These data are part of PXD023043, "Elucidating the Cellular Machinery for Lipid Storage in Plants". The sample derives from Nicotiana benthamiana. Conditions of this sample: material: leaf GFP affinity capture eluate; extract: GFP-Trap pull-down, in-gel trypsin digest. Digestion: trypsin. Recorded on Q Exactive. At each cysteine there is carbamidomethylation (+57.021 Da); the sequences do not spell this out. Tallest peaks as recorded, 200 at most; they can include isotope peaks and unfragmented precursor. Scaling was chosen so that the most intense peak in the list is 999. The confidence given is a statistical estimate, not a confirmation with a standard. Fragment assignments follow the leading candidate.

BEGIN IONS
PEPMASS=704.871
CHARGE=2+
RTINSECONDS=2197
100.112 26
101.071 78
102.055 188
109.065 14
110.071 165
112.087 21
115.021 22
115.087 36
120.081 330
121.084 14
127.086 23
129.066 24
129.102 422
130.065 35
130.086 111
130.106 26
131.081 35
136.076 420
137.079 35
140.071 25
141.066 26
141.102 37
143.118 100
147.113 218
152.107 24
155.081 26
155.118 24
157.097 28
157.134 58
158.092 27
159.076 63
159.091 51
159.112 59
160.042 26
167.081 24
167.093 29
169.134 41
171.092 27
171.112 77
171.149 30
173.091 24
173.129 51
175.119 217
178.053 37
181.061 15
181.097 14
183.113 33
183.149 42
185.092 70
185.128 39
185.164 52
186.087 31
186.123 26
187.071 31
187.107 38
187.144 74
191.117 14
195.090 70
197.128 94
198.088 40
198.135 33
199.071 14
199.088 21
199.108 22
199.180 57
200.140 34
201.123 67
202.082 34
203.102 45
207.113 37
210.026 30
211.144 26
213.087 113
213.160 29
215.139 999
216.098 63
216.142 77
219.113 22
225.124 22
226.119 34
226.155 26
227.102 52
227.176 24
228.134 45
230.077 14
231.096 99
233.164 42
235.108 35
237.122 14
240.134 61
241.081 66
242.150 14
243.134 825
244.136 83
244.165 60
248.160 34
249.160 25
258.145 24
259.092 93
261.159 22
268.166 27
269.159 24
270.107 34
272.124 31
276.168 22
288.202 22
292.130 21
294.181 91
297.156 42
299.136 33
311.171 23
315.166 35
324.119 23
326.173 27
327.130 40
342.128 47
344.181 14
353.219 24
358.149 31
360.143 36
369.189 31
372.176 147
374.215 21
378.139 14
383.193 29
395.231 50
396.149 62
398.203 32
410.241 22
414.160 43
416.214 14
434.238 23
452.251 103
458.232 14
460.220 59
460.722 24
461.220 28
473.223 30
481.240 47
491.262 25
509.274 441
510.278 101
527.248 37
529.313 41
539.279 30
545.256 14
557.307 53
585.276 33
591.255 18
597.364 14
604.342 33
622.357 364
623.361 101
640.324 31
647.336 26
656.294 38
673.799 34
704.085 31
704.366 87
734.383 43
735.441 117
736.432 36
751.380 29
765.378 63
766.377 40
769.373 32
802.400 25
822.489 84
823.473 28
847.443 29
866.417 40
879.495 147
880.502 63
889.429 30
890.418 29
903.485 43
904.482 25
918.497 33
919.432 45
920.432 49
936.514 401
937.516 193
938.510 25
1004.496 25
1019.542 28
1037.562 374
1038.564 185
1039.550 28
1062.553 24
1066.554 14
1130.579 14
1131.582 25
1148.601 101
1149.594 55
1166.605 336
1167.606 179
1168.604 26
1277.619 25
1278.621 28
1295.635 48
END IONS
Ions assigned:
- immonium E, 102.055
- immonium F, 120.081
- immonium F isotope, 121.084
- y1-H2O, 129.102
- y1-NH3, 130.086
- y1-H2O isotope, 130.106
- internal-TG-CO, 131.081
- internal-TG-H2O, 141.066
- internal-IG-CO, 143.118
- y1, 147.113
- internal-TG, 159.076
- internal-IG, 171.112
- internal-SI-CO, 173.129
- internal-SI-H2O, 183.113
- internal-TGG-H2O, 198.088
- internal-II-CO, 199.180
- internal-SI, 201.123
- internal-GGS, 202.082
- internal-ET-CO, 203.102
- internal-ET-H2O, 213.087
- a2, 215.139
- internal-TGG, 216.098
- a2 isotope, 216.142
- b2-H2O, 225.124
- internal-II, 227.176
- internal-IGG, 228.134
- internal-ET, 231.096
- internal-GSI-H2O, 240.134
- internal-EE-H2O, 241.081
- b2, 243.134
- b2 isotope, 244.136
- internal-GSI, 258.145
- internal-EE, 259.092
- y2-H2O, 276.168
- y2, 294.181
- internal-GGSI, 315.166
- internal-EET-H2O, 342.128
- a3, 344.181
- internal-EET, 360.143
- b3, 372.176
- y3, 395.231
- y4-H2O, 434.238
- y4, 452.251
- b4, 473.223
- y5-H2O, 491.262
- y5, 509.274
- y5 isotope, 510.278
- y6-H2O, 604.342
- y6, 622.357
- y6 isotope, 623.361
- b7-H2O, 656.294
- y7, 735.441
- b8-H2O, 769.373
- y9, 879.495
- y9 isotope, 880.502
- y10-H2O, 918.497
- y10, 936.514
- y10 isotope, 937.516
- y11-H2O, 1019.542
- y11, 1037.562
- y11 isotope, 1038.564
- y12-H2O, 1148.601
- y12, 1166.605
- y12 isotope, 1167.606
- y12 2nd isotope, 1168.604
- y13-NH3, 1278.621
- y13, 1295.635
Peptide call: LEETGGSIIGGTFK
Confidence: very strong, 99%
Modified residues: none
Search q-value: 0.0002
Precursor neutral mass: 1407.727 Da
Order not shown by the fragments: G6-S7